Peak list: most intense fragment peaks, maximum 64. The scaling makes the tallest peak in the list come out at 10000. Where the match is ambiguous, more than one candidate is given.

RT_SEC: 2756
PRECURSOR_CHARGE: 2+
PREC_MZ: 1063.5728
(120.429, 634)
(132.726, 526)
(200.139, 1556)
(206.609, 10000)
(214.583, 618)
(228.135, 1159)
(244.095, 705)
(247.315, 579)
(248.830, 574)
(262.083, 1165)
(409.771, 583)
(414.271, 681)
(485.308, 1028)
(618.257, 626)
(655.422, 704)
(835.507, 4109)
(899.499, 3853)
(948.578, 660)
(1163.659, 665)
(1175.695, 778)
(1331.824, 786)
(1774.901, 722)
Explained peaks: y4 = 414.271, y5 +A = 485.308, y7 +GI = 655.422, y9 +PM(ox) = 899.499, b2 +NI = 228.135, b5 +ENM(ox) = 618.257, y9-CH4SO = 835.507, a2 = 200.139
Sequence: NIENM(ox)IGVVQIPM(ox)GIAGPLK, high, 90%
PTMs: oxidation on M5 and oxidation on M13; From protein: 3-hydroxy-3-methylglutaryl coenzyme A reductase (PF1848, Q8TZX7); Protein positions: 64-83; Taxon: Pyrococcus furiosus; Residues whose order the peaks leave open: N1-I2, E3-M5, I6-I11, P12-M13, G14-I15, G17-K20

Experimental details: Source species: Pyrococcus furiosus. Conditions of this sample: strain: HisOnly; material: His-tag affinity eluate from cell lysate; genotype: plasmid expressing 6xHis-tag only; treatment: pulldown bait: His-tag only (control); time: 12 hours growth; medium: half-strength SME with yeast extract, peptone, pyruvate; setting: 95 °C, anaerobic. The digest was prepared with trypsin. Measured on Q Exactive HF.